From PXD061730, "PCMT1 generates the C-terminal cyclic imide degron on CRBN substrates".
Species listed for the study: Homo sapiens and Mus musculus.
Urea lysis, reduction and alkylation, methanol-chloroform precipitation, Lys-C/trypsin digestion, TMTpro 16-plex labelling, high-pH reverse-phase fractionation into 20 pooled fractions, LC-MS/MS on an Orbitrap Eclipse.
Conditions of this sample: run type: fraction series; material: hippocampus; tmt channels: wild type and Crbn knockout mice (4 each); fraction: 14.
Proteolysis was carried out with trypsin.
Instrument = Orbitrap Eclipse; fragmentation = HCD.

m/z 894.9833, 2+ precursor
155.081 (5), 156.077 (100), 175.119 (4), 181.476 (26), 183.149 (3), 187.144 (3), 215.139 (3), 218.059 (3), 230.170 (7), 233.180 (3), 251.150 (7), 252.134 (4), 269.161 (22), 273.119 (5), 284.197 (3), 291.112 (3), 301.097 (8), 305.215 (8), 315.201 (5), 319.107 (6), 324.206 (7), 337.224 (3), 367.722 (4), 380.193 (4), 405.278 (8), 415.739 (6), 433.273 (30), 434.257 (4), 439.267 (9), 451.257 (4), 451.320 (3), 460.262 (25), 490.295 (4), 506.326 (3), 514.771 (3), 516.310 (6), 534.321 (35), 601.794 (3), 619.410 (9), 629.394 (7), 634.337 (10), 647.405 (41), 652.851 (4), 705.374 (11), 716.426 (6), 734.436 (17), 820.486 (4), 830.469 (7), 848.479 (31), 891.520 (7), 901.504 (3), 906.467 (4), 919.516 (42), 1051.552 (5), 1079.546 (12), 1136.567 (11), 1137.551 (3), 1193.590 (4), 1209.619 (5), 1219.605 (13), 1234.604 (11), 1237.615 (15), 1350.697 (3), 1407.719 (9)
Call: (tmtpro)-QTISNAC(cam)GTIGLIH (secure)
PTMs: a TMTpro tag on the N-terminus and carbamidomethylation on C7
Mass error: -0.2 ppm
Intensity explained: 74%
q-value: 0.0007
Neutral mass: 1787.952 Da
What each peak is: 156.077 [y1], 187.144 [int(TI-CO)], 215.139 [int(TI)], 218.059 [int(C(cam)G)], 251.150 [y2-H2O], 269.161 [y2], 273.119 [int(SNA)], 284.197 [int(IGL)], 301.097 [int(C(cam)GT-H2O)], 305.215 [tag ion], 319.107 [int(C(cam)GT)], 405.278 [a1], 433.273 [b1], 439.267 [y4], 506.326 [a2], 516.310 [b2-H2O], 534.321 [b2], 619.410 [a3], 629.394 [b3-H2O], 647.405 [b3], 716.426 [b4-H2O], 734.436 [b4], 820.486 [a5], 830.469 [b5-H2O], 848.479 [b5], 891.520 [a6], 901.504 [b6-H2O], 919.516 [b6], 1051.552 [a7], 1079.546 [b7], 1136.567 [b8], 1209.619 [a9], 1219.605 [b9-H2O], 1237.615 [b9], 1350.697 [b10], 1407.719 [b11]